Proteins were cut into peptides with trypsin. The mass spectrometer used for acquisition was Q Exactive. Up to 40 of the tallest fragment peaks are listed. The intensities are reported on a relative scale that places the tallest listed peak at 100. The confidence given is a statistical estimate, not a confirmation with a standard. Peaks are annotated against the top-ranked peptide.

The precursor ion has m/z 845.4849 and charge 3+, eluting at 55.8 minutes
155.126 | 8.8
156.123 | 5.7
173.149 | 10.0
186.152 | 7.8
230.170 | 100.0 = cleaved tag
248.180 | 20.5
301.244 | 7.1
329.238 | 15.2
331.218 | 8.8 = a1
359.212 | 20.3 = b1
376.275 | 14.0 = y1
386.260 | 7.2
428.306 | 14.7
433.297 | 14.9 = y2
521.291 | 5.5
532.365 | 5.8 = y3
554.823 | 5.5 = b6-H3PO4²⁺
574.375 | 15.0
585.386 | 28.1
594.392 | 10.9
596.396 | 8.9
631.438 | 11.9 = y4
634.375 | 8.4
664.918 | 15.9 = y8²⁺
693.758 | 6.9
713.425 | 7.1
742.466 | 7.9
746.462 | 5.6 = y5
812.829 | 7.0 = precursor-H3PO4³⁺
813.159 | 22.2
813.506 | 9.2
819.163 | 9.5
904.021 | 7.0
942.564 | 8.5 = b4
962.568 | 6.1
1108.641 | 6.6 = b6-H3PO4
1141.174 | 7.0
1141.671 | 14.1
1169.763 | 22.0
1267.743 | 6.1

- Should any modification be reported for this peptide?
  Yes, list a TMT 6/10/11-plex tag on the N-terminus, a TMT 6/10/11-plex tag on K3, phosphorylation on S6, a TMT 6/10/11-plex tag on K8 and a TMT 6/10/11-plex tag on K14.

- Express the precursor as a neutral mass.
  By the relation M = (m/z − 1.00728) × 3, M is 2533.433 Da.

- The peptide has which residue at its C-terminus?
  Residue: lysine (K).

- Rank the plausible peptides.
  (+229.16)-EPK(+229.16)EPS(+79.97)PK(+229.16)QDVVGK(+229.16)
Reliability: 99%

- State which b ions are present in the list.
  b1 and b4.

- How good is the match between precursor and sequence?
  The error is 0.0 ppm, given a calculated m/z of 845.4849.

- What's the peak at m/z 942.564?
  It is b4 at m/z 942.564: the first 4 residues (EPKE), charge 1+.

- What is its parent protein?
  MYND-type zinc finger-containing chromatin reader ZMYND8 (ZMYND8, Q9ULU4), residues 732 to 745.